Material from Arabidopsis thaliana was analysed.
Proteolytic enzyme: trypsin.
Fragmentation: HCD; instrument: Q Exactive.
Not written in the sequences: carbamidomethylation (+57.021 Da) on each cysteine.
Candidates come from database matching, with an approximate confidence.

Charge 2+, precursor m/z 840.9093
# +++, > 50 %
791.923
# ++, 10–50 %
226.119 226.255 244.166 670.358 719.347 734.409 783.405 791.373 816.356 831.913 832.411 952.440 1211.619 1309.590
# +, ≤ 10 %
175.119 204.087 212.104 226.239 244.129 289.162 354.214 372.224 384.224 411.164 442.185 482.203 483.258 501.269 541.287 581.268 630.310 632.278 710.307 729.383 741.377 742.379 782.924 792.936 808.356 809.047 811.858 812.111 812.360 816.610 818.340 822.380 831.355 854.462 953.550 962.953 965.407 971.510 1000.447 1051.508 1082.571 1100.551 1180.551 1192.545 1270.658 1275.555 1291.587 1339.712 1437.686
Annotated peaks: 244.17 y(2) +PK, 411.16 y(3) +S(+79.97), 482.20 y(4) +A, 581.27 y(5) +V, 710.31 y(6) +E, 952.44 y(8) +IE, 1051.51 y(9) +V, 1180.55 y(10) +E, 1309.59 y(11) +E, 1437.69 y(12) +K, 719.35 y(12)^2, 783.41 y(13)^2 +K, 244.13 b(2) +DK, 372.22 b(3) +K, 501.27 b(4) +E, 630.31 b(5) +E, 729.38 b(6) +V, 971.51 b(8) +IE, 1100.55 b(9) +E, 1270.66 b(11) +VA, 384.22 y(4)-H3PO4, 741.38 y(7)-H3PO4, 854.46 y(8)-H3PO4, 1082.57 y(10)-H3PO4, 1211.62 y(11)-H3PO4, 1291.59 y(11)-H2O, 1339.71 y(12)-H3PO4, 670.36 y(12)-H3PO4^2, 734.41 y(13)-H3PO4^2, 226.12 b(2)-H2O, 354.21 b(3)-H2O, 483.26 b(4)-H2O, 791.92 prec-H3PO4^2, 831.91 prec-H2O^2, 832.41 prec-H2O^2 13C
ID: DKKEEVIEEVAS(+79.97)PK
Match probability: 99%
Modified residues: phosphorylation on S12
Molecular formula: C69H118N17O29P
Backbone bonds with an ion: 11 of 13
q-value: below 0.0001
Order not fixed by the main ion series: I7-E8, P13-K14